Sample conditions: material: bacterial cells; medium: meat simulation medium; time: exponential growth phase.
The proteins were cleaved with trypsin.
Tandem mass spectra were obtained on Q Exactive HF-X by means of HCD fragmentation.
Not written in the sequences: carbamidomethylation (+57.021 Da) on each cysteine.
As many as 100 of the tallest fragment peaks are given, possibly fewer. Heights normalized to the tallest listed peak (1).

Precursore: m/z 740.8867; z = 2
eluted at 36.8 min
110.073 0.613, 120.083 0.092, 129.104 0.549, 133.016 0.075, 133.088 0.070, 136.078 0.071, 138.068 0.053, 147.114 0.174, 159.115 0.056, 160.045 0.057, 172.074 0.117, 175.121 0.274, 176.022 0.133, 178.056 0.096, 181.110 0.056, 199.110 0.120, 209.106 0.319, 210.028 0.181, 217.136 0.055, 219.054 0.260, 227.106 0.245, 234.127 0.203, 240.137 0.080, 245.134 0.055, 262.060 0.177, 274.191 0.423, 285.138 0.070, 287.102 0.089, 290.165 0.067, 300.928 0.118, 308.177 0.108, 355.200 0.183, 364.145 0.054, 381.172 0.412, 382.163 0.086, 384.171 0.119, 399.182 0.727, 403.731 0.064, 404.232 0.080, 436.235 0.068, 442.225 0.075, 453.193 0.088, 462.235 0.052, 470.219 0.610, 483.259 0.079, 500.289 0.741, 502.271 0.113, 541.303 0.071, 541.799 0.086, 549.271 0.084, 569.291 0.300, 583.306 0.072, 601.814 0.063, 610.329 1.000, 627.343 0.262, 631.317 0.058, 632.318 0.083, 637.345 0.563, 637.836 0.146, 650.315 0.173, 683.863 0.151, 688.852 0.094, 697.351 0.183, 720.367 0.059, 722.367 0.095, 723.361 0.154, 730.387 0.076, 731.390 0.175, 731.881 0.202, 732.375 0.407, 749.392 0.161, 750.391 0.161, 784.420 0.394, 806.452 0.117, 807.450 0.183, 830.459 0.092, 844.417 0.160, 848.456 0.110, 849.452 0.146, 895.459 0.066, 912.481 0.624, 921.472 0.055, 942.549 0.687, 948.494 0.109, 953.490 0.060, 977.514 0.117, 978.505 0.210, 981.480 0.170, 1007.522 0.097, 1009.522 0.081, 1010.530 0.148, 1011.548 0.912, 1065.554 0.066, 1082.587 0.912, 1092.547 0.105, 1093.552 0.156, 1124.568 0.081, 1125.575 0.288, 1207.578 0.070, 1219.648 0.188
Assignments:
110.073	imm. H
120.083	imm. F
175.121	y_1
181.110	int. HA-CO
199.110	int. PE-CO
209.106	int. HA
227.106	int. PE
234.127	a_2
274.191	y_2
285.138	int. FH
308.177	int. HAV
381.172	b_3-H2O
399.182	b_3
436.235	int. HAVQ
442.225	a_4
453.193	b_4-NH3
470.219	b_4
483.259	y_4-NH3
500.289	y_4
541.799	y_9^2+
569.291	b_5
601.814	y_10-NH3^2+
610.329	y_10^2+
637.345	y_5
683.863	y_11^2+
697.351	b_6
731.881	p-H2O^2+
732.375	p-NH3^2+
784.420	y_6
844.417	b_7
895.459	y_7-NH3
912.481	y_7
953.490	a_8
981.480	b_8
1011.548	y_8
1065.554	y_9-NH3
1082.587	y_9
1207.578	b_10
1219.648	y_10
Rank 1: NFHAVQFHPEVR
Assignment confidence: almost certain
Elemental formula: C68H97N21O17
Theoretical neutral mass: 1479.7371 Da
Observed mass: 1479.759 Da
Residues whose order the peaks leave open: P9-E10